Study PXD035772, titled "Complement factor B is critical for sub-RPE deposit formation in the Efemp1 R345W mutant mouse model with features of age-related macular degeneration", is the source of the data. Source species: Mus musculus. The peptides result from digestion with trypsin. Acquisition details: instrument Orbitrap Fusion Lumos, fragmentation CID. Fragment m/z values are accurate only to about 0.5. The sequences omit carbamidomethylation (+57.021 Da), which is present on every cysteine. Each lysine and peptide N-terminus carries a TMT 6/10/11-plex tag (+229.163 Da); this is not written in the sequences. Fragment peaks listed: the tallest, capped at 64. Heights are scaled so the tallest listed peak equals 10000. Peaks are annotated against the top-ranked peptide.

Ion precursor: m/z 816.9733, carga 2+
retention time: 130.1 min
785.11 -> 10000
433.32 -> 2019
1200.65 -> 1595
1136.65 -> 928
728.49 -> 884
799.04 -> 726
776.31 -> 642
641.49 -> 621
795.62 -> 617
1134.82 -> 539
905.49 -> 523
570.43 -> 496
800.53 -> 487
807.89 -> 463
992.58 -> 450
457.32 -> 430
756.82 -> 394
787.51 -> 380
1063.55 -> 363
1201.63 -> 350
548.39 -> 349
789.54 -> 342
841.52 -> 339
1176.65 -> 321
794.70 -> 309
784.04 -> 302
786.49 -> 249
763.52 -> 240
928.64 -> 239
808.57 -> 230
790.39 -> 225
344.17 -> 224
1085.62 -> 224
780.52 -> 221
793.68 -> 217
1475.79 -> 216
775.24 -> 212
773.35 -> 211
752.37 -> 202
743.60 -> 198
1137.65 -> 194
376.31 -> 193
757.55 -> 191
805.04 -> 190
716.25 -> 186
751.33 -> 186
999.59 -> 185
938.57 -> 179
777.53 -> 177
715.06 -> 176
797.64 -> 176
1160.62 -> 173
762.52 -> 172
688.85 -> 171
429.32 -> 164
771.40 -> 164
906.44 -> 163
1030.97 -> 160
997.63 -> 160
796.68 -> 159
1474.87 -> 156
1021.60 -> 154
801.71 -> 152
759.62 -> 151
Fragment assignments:
  376.31 y1
  433.32 y2
  548.39 y3
  905.49 y6
  992.58 y7
  1063.55 y8
  1176.65 y9
  344.17 b1
  457.32 b2
  570.43 b3
  641.49 b4
  728.49 b5
  938.57 b7
  1085.62 b8
  1200.65 b9
  429.32 a2
  807.89 p-H2O 2+
  906.44 y6 iso1
  1201.63 b9 iso1
Best match: NILASPIM(+15.99)N(+0.98)GK
Assignment confidence: probable
Alternative assignments: nothing close
Modified residues: oxidation on M8 and deamidation on N9; Chemical formula: C66[13C]8H127N15[15N]2O21S; Bond coverage: 9 of 10; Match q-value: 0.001; Protein match: Rod cGMP-specific 3',5'-cyclic phosphodiesterase subunit alpha (Pde6a, P27664); Neutral mass: 1631.932 Da